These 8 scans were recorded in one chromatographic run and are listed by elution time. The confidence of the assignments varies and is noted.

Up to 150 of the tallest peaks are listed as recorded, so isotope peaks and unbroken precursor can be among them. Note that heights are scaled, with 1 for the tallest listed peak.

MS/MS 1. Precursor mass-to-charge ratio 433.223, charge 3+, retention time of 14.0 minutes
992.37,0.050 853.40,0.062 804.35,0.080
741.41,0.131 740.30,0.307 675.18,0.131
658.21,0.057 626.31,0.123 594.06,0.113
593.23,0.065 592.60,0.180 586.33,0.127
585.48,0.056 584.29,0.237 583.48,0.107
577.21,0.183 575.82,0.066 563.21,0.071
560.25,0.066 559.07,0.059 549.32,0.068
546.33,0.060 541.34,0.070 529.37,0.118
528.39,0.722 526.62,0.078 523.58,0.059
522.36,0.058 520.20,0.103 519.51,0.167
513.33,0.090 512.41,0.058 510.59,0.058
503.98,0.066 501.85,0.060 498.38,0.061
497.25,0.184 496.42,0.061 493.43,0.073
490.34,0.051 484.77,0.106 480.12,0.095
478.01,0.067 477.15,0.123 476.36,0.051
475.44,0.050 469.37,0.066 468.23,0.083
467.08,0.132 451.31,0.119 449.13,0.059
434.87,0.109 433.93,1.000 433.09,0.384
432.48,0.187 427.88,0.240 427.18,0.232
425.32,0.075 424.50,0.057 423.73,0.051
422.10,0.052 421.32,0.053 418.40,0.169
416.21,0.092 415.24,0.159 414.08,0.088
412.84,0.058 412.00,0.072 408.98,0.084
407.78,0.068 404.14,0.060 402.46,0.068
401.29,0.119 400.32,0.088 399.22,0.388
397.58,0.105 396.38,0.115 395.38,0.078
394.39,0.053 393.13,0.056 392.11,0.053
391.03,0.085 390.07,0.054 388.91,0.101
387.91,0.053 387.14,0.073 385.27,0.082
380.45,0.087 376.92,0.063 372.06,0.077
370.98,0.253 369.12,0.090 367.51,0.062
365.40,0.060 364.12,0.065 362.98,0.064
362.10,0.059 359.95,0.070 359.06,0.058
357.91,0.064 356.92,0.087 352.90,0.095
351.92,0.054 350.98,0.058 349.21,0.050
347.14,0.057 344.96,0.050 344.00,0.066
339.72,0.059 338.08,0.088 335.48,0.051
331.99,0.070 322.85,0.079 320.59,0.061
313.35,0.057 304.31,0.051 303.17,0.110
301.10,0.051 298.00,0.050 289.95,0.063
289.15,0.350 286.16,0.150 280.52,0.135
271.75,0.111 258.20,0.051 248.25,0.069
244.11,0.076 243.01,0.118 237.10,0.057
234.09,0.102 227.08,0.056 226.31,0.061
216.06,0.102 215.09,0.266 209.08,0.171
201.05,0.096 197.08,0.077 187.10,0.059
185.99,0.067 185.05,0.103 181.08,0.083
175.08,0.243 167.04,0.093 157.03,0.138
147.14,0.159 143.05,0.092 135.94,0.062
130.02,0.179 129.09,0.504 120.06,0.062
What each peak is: no ion series assigned
Candidate: unassigned

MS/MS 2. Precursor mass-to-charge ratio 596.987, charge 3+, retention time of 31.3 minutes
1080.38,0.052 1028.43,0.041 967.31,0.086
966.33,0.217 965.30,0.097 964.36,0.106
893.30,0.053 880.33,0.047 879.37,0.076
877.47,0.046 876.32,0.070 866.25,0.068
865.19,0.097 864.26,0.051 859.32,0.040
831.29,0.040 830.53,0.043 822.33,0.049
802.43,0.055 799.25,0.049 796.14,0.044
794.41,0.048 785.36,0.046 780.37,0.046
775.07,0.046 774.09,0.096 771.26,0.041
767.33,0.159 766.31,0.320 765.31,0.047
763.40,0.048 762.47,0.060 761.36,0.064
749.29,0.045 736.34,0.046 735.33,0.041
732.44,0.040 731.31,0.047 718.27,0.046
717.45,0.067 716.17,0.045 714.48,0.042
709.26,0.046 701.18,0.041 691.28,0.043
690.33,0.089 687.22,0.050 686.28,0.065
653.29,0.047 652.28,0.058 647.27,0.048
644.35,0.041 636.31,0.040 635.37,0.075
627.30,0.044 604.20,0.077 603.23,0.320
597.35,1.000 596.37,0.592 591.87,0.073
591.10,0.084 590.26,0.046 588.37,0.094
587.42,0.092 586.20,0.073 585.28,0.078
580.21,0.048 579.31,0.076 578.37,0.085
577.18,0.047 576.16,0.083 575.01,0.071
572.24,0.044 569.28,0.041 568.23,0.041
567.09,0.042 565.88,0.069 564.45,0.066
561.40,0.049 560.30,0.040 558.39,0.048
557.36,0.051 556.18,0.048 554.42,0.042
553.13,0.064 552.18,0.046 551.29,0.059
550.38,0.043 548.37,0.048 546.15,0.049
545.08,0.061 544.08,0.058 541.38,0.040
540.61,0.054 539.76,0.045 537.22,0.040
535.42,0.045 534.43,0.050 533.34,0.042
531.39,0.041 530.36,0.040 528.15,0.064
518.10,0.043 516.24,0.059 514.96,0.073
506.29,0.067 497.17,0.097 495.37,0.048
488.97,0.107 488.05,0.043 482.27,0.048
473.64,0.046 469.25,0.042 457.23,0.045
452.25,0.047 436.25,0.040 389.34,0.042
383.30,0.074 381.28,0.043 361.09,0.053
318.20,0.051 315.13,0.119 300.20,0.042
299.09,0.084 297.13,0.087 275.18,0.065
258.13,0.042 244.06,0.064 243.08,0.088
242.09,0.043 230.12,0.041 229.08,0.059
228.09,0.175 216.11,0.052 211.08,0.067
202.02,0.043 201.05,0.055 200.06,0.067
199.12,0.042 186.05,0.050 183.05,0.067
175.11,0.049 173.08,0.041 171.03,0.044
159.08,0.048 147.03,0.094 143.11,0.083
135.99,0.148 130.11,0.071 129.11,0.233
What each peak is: y1+ +K 147.03 | y2+ +K 275.18 | y5+ +STI 576.16 | y6+ +N 690.33 | y7+ +A 761.36 | y8+ +D 876.32 | y14++ 802.43 | b2+ +AN 186.05 | b3+ +L 299.09 | b6+ +KSD[+57.0215] 686.28 | b7+ +L 799.25 | b8++ +N 457.23 | b9+ +D 1028.43 | b9++ 514.96 | b10++ +A 550.38 | y1-H2O+ 129.11 | y6+ iso1 691.28 | y8+ iso1 877.47
Candidate: ANLKSD[+57.0215]LNDANSTIKK
Confidence: 0.25
Competing matches: [+57.0215]-ANLKSDLNDANSTIKK 0.20; ANLK[+57.0215]SDLNDANSTIKK 0.20
Too few site-determining ions to place the modification firmly.

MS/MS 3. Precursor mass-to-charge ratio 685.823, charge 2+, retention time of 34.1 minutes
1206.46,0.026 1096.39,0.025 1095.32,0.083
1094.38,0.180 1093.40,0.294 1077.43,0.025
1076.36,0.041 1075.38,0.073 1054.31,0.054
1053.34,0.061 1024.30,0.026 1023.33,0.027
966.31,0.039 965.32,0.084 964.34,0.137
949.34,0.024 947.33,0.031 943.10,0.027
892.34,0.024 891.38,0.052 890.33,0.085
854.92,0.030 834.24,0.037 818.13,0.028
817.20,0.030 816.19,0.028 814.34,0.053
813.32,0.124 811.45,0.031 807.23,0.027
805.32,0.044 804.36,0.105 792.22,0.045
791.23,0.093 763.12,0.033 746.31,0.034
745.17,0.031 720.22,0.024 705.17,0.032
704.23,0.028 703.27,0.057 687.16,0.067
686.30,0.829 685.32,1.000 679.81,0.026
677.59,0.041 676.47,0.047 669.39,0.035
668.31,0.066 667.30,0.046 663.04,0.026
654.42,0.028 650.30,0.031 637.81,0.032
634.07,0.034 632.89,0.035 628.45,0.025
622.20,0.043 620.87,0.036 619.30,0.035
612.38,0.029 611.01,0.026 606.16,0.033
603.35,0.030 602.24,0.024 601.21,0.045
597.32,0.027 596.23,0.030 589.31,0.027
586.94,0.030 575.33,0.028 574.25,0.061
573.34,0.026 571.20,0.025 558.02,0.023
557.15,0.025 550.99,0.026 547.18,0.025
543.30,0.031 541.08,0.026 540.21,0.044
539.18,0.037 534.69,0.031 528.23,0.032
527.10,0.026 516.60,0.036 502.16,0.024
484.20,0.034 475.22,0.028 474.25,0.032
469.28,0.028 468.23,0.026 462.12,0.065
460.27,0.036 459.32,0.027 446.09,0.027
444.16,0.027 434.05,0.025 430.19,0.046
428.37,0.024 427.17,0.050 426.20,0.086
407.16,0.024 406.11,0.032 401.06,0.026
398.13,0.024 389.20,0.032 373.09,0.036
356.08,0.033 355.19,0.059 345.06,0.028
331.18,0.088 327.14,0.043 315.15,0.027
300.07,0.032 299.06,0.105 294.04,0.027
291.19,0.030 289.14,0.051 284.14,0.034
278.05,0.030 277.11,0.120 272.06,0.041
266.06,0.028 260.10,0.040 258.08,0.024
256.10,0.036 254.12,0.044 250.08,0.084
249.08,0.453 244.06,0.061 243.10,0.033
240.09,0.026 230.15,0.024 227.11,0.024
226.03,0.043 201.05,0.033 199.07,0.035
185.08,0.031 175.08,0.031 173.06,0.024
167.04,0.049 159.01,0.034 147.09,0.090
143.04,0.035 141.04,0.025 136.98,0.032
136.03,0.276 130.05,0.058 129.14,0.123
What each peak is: y1+ +K 147.09 | y2+ +I 260.10 | y3+ +A 331.18 | y4+ +E 460.27 | y5+ +N 574.25 | y6+ +E 703.27 | y7+ +T 804.36 | y8+ +C[+57.0215] 964.34 | y9+ +E 1093.40 | b2+ +YI 277.11 | b3+ +E 406.11 | b5+ +C[+57.0215]T 667.30 | y1-H2O+ 129.14 | y2-NH3+ 243.10 | y8-NH3+ 947.33 | y9-H2O+ 1075.38 | a2+ 249.08 | p-H2O++ 676.47 | y5+ iso1 575.33 | y6+ iso1 704.23 | y7+ iso1 805.32 | y8+ iso1 965.32 | y9+ iso1 1094.38
Candidate: YIEC[+57.0215]TENEAIK via the M+1 peak
Confidence: 0.99
Elemental formula: C58H92N14O22S | Protein's organism: Exaiptasia diaphana

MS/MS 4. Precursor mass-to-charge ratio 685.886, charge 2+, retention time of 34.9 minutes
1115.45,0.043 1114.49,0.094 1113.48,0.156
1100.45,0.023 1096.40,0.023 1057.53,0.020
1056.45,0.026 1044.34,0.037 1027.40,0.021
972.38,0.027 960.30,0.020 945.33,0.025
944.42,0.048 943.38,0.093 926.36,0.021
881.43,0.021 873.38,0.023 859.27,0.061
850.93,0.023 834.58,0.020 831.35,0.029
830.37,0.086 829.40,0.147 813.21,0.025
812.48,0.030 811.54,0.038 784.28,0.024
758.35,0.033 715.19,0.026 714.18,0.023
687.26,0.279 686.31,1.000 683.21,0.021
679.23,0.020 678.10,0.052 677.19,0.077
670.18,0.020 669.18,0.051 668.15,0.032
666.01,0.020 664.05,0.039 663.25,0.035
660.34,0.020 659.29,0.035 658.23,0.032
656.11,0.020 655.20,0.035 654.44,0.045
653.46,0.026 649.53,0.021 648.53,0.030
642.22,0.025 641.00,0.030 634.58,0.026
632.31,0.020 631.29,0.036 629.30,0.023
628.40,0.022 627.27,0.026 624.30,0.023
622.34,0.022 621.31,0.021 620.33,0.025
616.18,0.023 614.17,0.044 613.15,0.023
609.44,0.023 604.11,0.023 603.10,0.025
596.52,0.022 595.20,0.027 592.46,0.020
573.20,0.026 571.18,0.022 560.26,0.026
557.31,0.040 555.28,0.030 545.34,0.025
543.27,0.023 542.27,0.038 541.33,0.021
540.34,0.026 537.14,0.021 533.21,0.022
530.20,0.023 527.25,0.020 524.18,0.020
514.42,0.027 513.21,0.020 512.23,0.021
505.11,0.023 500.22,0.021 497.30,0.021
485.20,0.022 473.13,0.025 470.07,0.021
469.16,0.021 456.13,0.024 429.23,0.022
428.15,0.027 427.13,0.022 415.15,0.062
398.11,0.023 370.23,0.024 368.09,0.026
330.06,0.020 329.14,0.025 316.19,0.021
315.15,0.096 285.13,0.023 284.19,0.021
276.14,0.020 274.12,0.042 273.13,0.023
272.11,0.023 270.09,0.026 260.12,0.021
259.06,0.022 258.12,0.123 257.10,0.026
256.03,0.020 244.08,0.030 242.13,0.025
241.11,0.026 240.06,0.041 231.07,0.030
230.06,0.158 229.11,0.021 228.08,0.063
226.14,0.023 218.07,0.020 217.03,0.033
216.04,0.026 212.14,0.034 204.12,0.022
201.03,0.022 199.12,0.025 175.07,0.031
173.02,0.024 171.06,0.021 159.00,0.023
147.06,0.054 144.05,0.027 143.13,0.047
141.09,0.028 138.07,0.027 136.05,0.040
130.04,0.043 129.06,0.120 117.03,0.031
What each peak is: y1+ +K 147.06 | y5+ 560.26 | y6+ +A 631.29 | y8+ +PT 829.40 | y8++ 415.15 | y9+ +N 943.38 | y11+ +GL 1113.48 | b2+ +[+57.0215]-SL 258.12 | b3+ +G 315.15 | b4+ +L 428.15 | b5+ +N 542.27 | y1-H2O+ 129.06 | y2-H2O+ 257.10 | b2-H2O+ 240.06 | a1+ 117.03 | a2+ 230.06 | p-H2O++ 677.19 | y6+ iso1 632.31 | y8+ iso1 830.37 | y9+ iso1 944.42 | y11+ iso1 1114.49
Candidate: [+57.0215]-SLGLNPTAGEVKK
Confidence: 0.65

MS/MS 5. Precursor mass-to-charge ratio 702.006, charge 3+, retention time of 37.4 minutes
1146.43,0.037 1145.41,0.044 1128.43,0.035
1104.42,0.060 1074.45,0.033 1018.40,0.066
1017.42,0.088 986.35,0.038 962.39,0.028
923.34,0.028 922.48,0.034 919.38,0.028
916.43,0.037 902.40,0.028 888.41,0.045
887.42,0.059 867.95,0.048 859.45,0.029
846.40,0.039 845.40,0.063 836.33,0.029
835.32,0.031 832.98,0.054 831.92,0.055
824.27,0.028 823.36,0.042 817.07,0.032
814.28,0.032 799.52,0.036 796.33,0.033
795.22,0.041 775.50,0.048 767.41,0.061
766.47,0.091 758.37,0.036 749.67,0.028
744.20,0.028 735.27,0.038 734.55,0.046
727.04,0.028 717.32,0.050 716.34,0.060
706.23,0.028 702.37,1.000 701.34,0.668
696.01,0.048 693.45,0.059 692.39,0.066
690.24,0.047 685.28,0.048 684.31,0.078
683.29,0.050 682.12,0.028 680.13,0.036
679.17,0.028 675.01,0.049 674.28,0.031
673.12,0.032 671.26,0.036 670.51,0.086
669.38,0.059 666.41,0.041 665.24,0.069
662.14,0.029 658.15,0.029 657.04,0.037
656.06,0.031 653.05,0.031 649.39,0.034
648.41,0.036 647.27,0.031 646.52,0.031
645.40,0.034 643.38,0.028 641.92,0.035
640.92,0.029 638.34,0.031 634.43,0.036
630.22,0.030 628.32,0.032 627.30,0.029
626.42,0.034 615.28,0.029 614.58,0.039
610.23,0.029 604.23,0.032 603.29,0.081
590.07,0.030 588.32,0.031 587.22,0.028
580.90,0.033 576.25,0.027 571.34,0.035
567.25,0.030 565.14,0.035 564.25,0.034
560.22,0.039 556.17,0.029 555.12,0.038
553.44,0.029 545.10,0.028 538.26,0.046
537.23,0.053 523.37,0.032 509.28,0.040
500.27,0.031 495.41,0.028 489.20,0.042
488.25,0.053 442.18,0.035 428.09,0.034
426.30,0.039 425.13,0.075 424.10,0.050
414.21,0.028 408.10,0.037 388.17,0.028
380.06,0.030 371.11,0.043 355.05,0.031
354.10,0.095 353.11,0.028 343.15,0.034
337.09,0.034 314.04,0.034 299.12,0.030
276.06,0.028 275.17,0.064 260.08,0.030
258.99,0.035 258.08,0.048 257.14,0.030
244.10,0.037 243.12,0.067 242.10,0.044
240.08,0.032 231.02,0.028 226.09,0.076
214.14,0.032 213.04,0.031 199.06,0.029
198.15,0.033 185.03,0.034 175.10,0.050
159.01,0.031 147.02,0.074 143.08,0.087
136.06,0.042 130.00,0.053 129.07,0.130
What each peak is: y1+ +K 147.02 | y2+ +K 275.17 | y4+ +NV 488.25 | y5+ +D 603.29 | y6+ +L 716.34 | y7+ +E 845.40 | y8+ +D[+57.0215] 1017.42 | y8++ 509.28 | y9+ +Q 1145.41 | y12++ +QEM[+15.9949] 775.50 | y13++ +L 831.92 | b2+ +QN 243.12 | b3+ +Q 371.11 | b4+ +A 442.18 | b6+ +LQ 683.29 | b10++ 630.22 | y1-H2O+ 129.07 | y2-H2O+ 257.14 | b3-H2O+ 353.11 | b4-H2O+ 424.10 | b5-H2O+ 537.23 | b6-H2O+ 665.24 | a3+ 343.15 | p-H2O+++ 696.01 | y5+ iso1 604.23 | y7+ iso1 846.40 | y8+ iso1 1018.40 | y9+ iso1 1146.43
Candidate: QNQALQEM[+15.9949]QD[+57.0215]ELDNVKK
Confidence: 0.65
Competing matches: QNQALQEM[+15.9949]QDE[+57.0215]LDNVKK 0.05
Too few site-determining ions to place the modification firmly.

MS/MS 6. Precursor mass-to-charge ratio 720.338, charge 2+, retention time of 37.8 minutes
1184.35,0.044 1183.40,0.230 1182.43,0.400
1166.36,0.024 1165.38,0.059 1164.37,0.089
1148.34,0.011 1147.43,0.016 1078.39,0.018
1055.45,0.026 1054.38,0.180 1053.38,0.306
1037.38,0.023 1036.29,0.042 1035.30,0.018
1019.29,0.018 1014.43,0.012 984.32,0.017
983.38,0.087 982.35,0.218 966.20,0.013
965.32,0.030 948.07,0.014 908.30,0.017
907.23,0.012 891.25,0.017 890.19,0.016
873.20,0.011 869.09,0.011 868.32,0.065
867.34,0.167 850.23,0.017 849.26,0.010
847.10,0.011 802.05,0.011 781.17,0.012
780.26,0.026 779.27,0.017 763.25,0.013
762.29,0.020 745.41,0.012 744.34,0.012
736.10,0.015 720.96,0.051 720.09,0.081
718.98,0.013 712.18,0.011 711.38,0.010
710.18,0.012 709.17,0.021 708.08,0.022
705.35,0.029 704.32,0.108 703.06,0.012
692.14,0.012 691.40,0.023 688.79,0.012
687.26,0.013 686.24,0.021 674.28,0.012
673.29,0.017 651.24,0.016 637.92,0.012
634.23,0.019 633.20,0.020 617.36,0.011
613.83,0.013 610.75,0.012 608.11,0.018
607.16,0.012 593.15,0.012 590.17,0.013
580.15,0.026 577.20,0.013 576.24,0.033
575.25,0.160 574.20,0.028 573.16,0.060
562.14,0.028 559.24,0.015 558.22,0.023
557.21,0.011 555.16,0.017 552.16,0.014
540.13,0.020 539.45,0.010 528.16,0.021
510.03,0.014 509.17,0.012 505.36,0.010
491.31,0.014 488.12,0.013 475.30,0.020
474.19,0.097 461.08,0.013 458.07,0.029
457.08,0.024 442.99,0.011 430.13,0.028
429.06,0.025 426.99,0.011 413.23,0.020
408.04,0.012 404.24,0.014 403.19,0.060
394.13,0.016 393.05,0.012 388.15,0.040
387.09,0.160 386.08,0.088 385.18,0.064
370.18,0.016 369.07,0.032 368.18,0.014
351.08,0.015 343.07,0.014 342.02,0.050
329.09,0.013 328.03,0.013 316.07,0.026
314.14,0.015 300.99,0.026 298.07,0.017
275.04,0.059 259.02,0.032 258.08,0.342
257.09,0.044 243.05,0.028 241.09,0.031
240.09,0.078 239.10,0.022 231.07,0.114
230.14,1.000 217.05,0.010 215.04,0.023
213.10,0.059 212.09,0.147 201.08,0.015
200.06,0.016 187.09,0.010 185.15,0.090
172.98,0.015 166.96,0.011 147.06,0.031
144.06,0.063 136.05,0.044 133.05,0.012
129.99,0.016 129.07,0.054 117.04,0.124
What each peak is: y1+ +K 147.06 | y2+ +Q 275.04 | y3+ +Q 403.19 | y4+ +A 474.19 | y5+ +T 575.25 | y6+ +E 704.32 | y7+ +Y 867.34 | y8+ +D 982.35 | y9+ +A 1053.38 | y10+ +E 1182.43 | b2+ +[+57.0215]-SL 258.08 | b3+ +E 387.09 | b4+ +A 458.07 | b5+ +D 573.16 | b9+ 1037.38 | y1-H2O+ 129.07 | y2-H2O+ 257.09 | y3-H2O+ 385.18 | y3-NH3+ 386.08 | y4-NH3+ 457.08 | y5-NH3+ 558.22 | y6-H2O+ 686.24 | y8-NH3+ 965.32 | y9-NH3+ 1036.29 | y10-H2O+ 1164.37 | b2-H2O+ 240.09 | b3-H2O+ 369.07 | a1+ 117.04 | a2+ 230.14 | a4+ 430.13 | imm(Y) 136.05 | b3+ iso1 388.15 | y3+ iso1 404.24 | y4+ iso1 475.30 | b5+ iso1 574.20 | y5+ iso1 576.24 | y6+ iso1 705.35 | y7+ iso1 868.32 | y8-NH3+ iso1 966.20 | y8+ iso1 983.38 | y9+ iso1 1054.38 | y10+ iso1 1183.40
Candidate: [+57.0215]-SLEADYETAQQK
Confidence: 0.60

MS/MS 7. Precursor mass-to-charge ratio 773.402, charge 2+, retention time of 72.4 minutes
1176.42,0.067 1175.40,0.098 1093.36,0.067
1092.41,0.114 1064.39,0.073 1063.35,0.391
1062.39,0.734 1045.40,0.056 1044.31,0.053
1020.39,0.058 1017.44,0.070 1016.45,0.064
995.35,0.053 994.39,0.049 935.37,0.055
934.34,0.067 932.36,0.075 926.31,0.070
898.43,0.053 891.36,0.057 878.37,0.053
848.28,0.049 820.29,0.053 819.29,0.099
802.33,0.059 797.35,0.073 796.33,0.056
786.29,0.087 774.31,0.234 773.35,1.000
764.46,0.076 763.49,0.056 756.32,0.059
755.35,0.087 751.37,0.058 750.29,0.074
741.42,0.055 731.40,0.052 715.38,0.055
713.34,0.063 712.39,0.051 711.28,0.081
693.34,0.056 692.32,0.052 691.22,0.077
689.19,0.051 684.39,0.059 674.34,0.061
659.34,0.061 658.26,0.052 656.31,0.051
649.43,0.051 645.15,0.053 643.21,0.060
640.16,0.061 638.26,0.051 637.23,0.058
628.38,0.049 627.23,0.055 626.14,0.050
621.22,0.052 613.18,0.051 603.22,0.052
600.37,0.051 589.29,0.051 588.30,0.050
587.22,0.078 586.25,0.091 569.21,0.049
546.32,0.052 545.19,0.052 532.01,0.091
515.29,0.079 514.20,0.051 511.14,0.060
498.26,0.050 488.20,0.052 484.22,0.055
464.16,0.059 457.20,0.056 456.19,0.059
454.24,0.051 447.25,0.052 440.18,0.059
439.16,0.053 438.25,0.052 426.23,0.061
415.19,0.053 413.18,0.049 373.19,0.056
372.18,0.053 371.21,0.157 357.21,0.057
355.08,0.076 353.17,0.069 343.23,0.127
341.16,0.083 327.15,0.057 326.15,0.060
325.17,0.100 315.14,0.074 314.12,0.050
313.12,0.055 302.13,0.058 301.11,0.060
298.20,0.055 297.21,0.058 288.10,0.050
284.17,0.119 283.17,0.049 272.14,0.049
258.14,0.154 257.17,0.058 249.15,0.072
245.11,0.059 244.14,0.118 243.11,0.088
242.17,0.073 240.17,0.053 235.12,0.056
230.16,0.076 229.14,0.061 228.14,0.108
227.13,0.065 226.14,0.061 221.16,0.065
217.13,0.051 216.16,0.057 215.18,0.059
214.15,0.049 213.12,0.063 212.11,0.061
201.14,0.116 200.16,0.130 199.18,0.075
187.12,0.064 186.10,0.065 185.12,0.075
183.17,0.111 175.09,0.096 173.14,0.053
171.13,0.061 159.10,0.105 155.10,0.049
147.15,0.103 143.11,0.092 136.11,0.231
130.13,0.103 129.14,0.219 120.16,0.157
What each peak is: y1+ +R 175.09 | y4+ +FEE[+57.0215] 637.23 | y5+ +I 750.29 | y6+ +Q 878.37 | y8+ +PS 1062.39 | y8++ 532.01 | b3+ +EAG 258.14 | b4+ +L 371.21 | b5+ +I 484.22 | b8+ +PSQ 796.33 | b2-H2O+ 183.17 | b3-H2O+ 240.17 | b4-H2O+ 353.17 | a2+ 173.14 | a3+ 230.16 | a4+ 343.23 | a5+ 456.19 | p-H2O++ 764.46 | imm(F) 120.16 | b4+ iso1 372.18 | y8+ iso1 1063.35
Candidate: EAGLIPSQIFEE[+57.0215]R
Confidence: 0.55
Competing matches: EAGLIPSQIFE[+57.0215]ER 0.20
Too few site-determining ions to place the modification firmly.

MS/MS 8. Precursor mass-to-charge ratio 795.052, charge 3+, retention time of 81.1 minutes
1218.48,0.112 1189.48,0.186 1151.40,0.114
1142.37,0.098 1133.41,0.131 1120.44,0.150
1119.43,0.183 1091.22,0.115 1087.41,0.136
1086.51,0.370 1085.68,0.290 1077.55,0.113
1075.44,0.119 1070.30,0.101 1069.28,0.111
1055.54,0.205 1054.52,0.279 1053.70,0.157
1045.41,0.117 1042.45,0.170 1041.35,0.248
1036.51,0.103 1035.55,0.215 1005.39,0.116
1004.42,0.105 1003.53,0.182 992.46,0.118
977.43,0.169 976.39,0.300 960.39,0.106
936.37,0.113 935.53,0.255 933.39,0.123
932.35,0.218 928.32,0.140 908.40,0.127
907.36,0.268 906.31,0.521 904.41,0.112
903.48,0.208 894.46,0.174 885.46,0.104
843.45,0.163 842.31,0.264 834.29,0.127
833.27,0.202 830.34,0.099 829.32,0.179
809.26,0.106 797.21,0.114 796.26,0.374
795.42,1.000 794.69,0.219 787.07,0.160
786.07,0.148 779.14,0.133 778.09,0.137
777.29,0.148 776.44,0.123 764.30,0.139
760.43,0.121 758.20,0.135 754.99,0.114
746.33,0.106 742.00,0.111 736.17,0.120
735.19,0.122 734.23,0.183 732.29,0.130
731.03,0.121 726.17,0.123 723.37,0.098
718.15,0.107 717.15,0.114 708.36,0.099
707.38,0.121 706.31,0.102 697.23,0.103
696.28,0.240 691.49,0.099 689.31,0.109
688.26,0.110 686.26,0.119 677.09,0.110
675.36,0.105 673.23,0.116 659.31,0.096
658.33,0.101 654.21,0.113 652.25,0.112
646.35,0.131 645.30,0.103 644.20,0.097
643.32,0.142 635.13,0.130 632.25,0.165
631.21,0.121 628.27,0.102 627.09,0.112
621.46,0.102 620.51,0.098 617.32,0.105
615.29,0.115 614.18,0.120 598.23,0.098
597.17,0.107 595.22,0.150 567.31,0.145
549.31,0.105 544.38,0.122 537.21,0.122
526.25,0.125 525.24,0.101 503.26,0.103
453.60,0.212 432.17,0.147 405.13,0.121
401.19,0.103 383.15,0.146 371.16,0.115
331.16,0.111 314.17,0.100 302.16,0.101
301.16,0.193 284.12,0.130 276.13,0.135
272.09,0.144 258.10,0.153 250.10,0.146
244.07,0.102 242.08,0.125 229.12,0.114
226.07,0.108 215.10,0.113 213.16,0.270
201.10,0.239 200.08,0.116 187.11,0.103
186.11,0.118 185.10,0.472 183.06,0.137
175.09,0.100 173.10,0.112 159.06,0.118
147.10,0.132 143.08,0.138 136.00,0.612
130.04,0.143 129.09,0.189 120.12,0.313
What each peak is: y1+ +K 147.10 | y2+ +E 276.13 | y5+ +GM[+15.9949]D 595.22 | y6+ +T 696.28 | y8+ +PL 906.31 | y17++ 935.53 | y19++ +SL 1035.55 | b2+ +VL 213.16 | b3+ +T 314.17 | b4+ +S 401.19 | b20++ 1054.52 | y1-H2O+ 129.09 | a2+ 185.10 | y7+ or b8+ 809.26 | imm(Y) 136.00 | y6+ iso1 697.23 | y8+ iso1 907.36
Candidate: VLTSLTGDLAGTYYPLTGM[+15.9949]DEK + a sodium ion in place of a proton (+21.982 Da) (site open)
Confidence: 0.90
Protein's organism: Exaiptasia diaphana

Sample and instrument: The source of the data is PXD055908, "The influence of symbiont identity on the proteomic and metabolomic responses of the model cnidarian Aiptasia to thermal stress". In terms of species, the sample is from Exaiptasia diaphana. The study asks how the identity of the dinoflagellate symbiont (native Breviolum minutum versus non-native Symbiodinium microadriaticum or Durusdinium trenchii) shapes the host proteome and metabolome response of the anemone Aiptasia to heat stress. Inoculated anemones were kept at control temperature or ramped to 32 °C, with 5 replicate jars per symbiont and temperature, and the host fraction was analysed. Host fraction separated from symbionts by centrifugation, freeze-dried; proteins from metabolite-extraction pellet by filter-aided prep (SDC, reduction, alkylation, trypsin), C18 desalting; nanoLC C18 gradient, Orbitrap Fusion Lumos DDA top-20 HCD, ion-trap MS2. Proteins were cut into peptides with trypsin. MS2 spectra: HCD, acquired on Orbitrap Fusion Lumos. Low-resolution MS/MS; allow 0.5 m/z on fragment masses.